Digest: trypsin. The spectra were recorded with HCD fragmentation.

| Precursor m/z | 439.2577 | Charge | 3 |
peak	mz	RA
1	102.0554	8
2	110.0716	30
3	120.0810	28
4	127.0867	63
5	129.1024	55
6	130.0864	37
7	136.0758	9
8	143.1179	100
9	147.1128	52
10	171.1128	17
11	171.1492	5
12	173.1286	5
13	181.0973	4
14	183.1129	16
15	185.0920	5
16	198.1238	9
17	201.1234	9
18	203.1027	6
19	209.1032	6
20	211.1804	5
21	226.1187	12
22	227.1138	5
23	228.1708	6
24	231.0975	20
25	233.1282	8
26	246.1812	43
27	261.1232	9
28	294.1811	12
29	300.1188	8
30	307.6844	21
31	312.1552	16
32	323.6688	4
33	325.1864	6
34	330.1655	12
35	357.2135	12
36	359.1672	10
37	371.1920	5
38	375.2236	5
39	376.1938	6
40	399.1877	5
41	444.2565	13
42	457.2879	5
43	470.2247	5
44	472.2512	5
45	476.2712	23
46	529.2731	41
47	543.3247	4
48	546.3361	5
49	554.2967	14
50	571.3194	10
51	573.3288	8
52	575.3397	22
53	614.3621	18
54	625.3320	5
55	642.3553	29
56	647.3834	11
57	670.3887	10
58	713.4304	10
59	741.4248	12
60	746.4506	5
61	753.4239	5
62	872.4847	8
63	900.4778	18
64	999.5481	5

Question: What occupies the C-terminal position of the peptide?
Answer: K, lysine.

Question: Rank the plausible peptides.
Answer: AVSRDIVVTEVK
Certainty: almost certain
Other possibilities: none close

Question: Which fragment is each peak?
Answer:
mz,ion
147.11,y1
246.18,y2
375.22,y3
476.27,y4
575.34,y5
573.33,y10 2+
171.11,b2
529.27,b5
642.36,b6
741.42,b7
129.10,y1-H2O
130.09,y1-NH3
228.17,y2-H2O
357.21,y3-H2O
625.33,b6-NH3
143.12,a2
614.36,a6
713.43,a7
173.13,internal VT-CO
183.11,internal VT-H2O
201.12,internal VT
203.10,internal TE-CO
231.10,internal TE
312.16,internal VTE-H2O
330.17,internal VTE
359.17,internal SRD
472.25,internal SRDI
102.06,immonium E

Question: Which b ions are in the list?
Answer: b2, b5, b6 and b7.

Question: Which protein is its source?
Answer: Molybdenum cofactor biosynthesis protein 1 (Mocs1, Q5RKZ7), residues 610 to 621.

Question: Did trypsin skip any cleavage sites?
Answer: The number of missed sites is 1: after R4.

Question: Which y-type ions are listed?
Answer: y1, y2, y3, y4, y5 and y10.